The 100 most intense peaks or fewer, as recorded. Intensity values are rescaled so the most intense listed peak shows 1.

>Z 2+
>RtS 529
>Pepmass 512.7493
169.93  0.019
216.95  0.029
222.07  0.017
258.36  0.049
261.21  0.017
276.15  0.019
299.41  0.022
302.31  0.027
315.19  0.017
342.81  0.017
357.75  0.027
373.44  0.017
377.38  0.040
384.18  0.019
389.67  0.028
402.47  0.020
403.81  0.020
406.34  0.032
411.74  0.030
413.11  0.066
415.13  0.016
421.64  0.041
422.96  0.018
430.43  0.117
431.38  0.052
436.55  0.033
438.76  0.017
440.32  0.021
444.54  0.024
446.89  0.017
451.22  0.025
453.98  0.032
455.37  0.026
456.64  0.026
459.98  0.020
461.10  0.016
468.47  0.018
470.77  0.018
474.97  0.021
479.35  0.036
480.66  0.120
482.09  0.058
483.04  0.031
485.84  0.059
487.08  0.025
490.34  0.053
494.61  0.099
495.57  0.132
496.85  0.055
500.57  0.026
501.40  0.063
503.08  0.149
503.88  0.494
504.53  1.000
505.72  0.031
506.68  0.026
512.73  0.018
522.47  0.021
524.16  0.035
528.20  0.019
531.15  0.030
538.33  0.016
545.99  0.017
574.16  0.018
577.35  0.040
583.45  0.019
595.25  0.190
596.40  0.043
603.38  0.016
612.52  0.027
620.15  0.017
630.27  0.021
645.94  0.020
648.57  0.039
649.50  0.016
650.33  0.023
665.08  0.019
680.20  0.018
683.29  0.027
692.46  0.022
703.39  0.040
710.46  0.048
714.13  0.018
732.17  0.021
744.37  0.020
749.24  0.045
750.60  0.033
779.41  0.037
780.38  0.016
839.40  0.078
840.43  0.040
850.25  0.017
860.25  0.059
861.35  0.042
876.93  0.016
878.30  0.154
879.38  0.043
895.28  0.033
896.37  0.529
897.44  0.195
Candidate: KGEDAFTEK 0.99
Monoisotopic mass: 1023.4873 Da
Explained intensity: 36%
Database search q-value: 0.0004
Source protein: Amino acid ABC transporter substrate-binding protein (CPZ25_001720, A0A4P9C3Y4)
Neutral mass: 1023.484 Da
Marked peaks:
y8+ 896.37
parent-H2O++ 503.88
y8+ 13C 897.44
y5+ 595.25
b8+ 878.30
b4+ 430.43
y7+ 839.40
b4-NH3+ 413.11
y6+ 710.46
b7+ 749.24
y5+ 13C 596.40
y5-H2O+ 577.35
y7+ 13C 840.43
b6-H2O+ 630.27

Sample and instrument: The sample comes from Eubacterium maltosivorans. Peptides were produced with trypsin as the protease. MS/MS on LTQ Orbitrap, fragmentation by CID. Expect fragment mass errors of up to 0.5 m/z.